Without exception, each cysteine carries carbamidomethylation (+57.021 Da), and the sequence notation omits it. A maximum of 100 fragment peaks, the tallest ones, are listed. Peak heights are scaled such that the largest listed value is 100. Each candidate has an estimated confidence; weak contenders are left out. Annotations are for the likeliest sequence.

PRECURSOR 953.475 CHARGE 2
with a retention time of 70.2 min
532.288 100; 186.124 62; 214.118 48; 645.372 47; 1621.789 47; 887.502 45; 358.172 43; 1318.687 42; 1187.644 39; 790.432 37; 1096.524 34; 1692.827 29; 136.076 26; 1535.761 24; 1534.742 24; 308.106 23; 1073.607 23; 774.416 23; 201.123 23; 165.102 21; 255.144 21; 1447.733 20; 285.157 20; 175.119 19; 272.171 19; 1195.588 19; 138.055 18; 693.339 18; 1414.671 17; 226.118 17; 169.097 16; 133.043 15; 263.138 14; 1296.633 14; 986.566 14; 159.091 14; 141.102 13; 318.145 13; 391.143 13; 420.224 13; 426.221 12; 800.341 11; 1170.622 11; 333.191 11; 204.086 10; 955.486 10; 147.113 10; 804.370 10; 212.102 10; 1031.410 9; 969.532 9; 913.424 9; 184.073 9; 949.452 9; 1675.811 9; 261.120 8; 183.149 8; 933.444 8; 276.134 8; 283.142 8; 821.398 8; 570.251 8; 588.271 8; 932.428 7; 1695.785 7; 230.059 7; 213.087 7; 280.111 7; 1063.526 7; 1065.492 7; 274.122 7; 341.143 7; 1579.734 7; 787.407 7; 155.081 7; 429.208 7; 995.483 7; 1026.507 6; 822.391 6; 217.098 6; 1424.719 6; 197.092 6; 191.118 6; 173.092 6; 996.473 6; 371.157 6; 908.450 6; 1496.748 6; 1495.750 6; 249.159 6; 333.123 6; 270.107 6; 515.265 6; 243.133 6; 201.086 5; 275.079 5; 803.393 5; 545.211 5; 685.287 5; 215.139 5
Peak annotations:
y1+ +R	175.119
y2+ +P	272.171
y4+ +PY	532.288
y5+ +I	645.372
y6+ +E	774.416
y7+ +L	887.502
y8+ +V	986.566
y9+ +S	1073.607
y10+ +N	1187.644
y11+ +M	1318.687
y12+ +E	1447.733
y13+ +S	1534.742
y14+ +S	1621.789
y15+ +A	1692.827
b2+ +NV	214.118
b3+ +A	285.157
b6+ +SSE	588.271
y2-NH3+	255.144
y4-NH3+	515.265
y8-NH3+	969.532
y10-NH3+	1170.622
y15-NH3+	1675.811
b2-NH3+	197.092
b6-H2O+	570.251
a2+	186.124
int LE-CO	215.139
int LE	243.133
int MNS	333.123
immonium Y	136.076
Potential peptides:
- NVASSEMNSVLEIPYPR (secure, 99%)
Modifications: none
Theoretical neutral mass: 1904.9302 Da
Explained intensity: 48%
Measured neutral mass: 1904.935 Da
Order not shown by the fragments: N1-V2, P14-Y15
Further peaks fit a co-eluting peptide: FCTAQTVFQQCLSWK, 2+, precursor 952.45. Ions: y1+ 147.113, b2+ 308.106, y2+ 333.191, y3+ 420.224, y5+ 693.339, y6+ 821.398, y7+ 949.452, y8+ 1096.524, y9+ 1195.588

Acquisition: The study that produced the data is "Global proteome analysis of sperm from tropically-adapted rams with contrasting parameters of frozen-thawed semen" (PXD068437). The sample material stems from Ovis aries. Recorded for this sample: strain: hair sheep. Cleavage enzyme: trypsin. Analysis was carried out on Q Exactive Plus.